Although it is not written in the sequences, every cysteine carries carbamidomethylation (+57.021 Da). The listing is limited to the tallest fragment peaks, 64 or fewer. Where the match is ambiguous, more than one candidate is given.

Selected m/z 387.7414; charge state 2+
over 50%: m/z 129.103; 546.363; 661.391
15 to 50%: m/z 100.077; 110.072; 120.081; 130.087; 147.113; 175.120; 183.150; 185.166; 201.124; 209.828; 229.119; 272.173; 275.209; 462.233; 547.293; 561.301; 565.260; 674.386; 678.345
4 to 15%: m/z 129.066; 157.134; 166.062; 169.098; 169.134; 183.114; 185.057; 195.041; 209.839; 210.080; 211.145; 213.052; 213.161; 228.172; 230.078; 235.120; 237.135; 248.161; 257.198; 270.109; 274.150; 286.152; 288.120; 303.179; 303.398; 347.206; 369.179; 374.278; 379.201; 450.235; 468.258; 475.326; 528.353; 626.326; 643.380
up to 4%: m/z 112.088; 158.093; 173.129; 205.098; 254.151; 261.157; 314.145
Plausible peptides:
  IDATVKK, secure
Modifications: none | Theoretical neutral mass: 773.4647 Da | Share of listed intensity explained: 40% | Bonds covered: 6 of 6 | Protein match: Mitochondrial proton/calcium exchanger protein (Letm1, P91927) | Location: 102-108 | Species: Drosophila melanogaster | Observed mass: 773.468 Da | Stretches of unproven order: none
Fragment matches: 147.113: y1 | 275.209: y2 | 374.278: y3 | 475.326: y4 | 546.363: y5 | 661.391: y6 | 229.119: b2 | 129.103: y1-H2O | 130.087: y1-NH3 | 257.198: y2-H2O | 528.353: y5-H2O | 643.380: y6-H2O | 201.124: a2 | 270.109: int. DAT-H2O | 288.120: int. DAT

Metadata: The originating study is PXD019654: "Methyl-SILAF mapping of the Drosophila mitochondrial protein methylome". The sample comes from Drosophila melanogaster. Protease: trypsin. The fragmentation method was HCD.